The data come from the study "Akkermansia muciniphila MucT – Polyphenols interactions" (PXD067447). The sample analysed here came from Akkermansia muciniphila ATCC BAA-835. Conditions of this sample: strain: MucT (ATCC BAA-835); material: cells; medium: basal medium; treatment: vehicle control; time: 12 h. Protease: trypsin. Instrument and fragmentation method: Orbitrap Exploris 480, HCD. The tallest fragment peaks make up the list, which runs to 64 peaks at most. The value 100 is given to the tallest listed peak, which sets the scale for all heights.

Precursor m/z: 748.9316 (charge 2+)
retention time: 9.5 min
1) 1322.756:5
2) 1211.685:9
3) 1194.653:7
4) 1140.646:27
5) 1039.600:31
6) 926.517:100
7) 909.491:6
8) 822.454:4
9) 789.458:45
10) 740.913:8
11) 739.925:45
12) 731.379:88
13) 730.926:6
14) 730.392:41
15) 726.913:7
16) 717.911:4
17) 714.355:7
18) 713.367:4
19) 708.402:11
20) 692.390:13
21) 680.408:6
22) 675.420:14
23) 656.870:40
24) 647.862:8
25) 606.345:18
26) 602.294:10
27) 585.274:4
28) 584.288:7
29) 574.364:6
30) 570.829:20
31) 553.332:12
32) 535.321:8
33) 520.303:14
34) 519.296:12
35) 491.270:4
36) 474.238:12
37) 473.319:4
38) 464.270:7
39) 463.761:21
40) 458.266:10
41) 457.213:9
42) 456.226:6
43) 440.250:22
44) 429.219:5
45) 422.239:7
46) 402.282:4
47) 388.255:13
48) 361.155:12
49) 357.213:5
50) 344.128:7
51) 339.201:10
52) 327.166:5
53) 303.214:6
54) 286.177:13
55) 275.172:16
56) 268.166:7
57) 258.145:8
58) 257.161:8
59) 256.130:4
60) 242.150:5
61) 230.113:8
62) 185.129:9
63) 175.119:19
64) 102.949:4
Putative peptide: LATATIHNTTAVKR
Confidence: almost certain, 99%
Modifications: none | Calculated monoisotopic mass: 1495.8471 Da | Bond coverage: 13 of 13 | Protein match: Large ribosomal subunit protein bL17 (rplQ, B2UL54) | Measured neutral mass: 1495.849 Da
Labelled peaks: y1 = 175.119, b2 = 185.129, b3-H2O = 268.166, b3 = 286.177, y2 = 303.214, b4-H2O = 339.201, b4 = 357.213, y3 = 402.282, b5-H2O = 440.250, b5 = 458.266, y8++ = 463.761, y4 = 473.319, y9++ = 520.303, b6-H2O = 553.332, y10++ = 570.829, y5 = 574.364, y11++ = 606.345, y12-H2O++ = 647.862, y12++ = 656.870, y6 = 675.420, a7 = 680.408, y13++ = 692.390, b7 = 708.402, precursor-H2O++ = 739.925, y7 = 789.458, b8 = 822.454, y8-NH3 = 909.491, y8 = 926.517, y9 = 1039.600, y10 = 1140.646, b12 = 1194.653, y11 = 1211.685, b13 = 1322.756